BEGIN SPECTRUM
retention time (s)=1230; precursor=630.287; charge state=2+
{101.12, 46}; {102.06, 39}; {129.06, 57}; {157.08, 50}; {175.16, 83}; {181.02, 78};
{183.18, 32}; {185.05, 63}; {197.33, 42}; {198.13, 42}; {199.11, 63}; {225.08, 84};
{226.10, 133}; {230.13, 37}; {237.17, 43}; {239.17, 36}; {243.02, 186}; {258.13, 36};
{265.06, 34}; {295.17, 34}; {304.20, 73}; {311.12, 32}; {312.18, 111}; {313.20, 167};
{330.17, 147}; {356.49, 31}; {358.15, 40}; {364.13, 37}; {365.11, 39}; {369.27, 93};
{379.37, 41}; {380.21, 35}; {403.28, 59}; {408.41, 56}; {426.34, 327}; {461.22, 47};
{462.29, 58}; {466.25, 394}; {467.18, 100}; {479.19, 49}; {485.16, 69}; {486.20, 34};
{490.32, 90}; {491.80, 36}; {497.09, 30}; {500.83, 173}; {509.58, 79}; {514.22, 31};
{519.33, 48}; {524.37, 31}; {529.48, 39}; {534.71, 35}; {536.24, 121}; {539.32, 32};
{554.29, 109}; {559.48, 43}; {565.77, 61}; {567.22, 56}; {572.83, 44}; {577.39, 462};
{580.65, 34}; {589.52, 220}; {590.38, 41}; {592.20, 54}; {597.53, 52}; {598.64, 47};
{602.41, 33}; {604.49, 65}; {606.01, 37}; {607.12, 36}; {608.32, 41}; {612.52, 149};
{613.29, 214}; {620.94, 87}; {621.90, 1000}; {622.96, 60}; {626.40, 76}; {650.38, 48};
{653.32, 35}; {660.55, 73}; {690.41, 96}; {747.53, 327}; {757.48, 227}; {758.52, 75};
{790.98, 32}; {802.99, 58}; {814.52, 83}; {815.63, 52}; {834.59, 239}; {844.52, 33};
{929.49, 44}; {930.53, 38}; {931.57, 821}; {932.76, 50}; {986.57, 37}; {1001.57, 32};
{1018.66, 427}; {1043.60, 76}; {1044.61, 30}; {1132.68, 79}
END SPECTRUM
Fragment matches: y(1) 175.16; y(3) 369.27; y(4) 426.34; y(5) 589.52; y(7) 757.48; y(8) 814.52; y(9) 929.49; y(10) 986.57; y(11) 1043.60; b(2)-H2O 199.11; b(4)-H2O 313.20; b(8)-H2O 653.32; y(5) iso1 590.38; y(7) iso1 758.52; y(8) iso1 815.63; y(11) iso1 1044.61
Peptide matches:
* ESGGN(deam)GPAYGPPR [secure]
PTMs: deamidation on N5
Formula: C53H78N16O20
Calculated mass: 1258.5578 Da
Matched intensity: 16%
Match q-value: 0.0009
Protein match: Splicing factor SF2 (SF2, S8FCU4)
Species: Toxoplasma gondii
Order not shown by the fragments: E1-S2, P7-A8

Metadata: The sample analysed here came from Toxoplasma gondii. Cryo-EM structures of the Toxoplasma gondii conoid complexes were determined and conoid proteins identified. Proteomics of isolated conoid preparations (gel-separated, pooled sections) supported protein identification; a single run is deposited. Proteins were cut into peptides with trypsin. Source instrument: Orbitrap Eclipse. The fragment scans are low resolution (about ±0.5 m/z).